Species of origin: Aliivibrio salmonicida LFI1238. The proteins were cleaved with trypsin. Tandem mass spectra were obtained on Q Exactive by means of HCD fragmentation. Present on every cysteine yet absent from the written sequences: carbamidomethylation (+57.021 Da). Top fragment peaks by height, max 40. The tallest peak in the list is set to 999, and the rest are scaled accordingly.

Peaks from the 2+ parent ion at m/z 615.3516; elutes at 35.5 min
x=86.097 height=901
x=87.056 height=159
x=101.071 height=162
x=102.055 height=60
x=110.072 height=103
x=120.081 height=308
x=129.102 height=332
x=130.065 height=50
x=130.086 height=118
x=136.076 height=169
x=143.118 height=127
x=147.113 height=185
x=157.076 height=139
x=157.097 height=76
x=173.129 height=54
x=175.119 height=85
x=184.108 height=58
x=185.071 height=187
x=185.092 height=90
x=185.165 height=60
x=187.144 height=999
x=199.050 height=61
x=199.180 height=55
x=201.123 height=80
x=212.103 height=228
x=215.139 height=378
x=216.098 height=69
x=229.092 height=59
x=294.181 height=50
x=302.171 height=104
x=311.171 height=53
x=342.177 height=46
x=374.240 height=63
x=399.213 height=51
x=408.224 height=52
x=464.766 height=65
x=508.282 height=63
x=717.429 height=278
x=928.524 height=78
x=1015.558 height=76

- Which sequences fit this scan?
  * TISPNPFVNLK	99%

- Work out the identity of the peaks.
  86.10 [imm(L/I)], 87.06 [imm(N)], 120.08 [imm(F)], 129.10 [y1-H2O], 130.09 [y1-NH3], 147.11 [y1], 157.10 [internal SP-CO], 173.13 [internal IS-CO], 184.11 [internal PN-CO], 185.09 [internal SP], 187.14 [a2], 201.12 [internal IS], 212.10 [internal PN], 215.14 [b2], 302.17 [b3], 374.24 [y3], 464.77 [y8(2+)], 508.28 [y9(2+)], 717.43 [y6], 928.52 [y8], 1015.56 [y9]

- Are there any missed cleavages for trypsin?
  There are none.

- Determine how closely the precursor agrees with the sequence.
  m/z calculated: 615.3481. Resulting error: +5.7 ppm.

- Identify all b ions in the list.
  b2 and b3.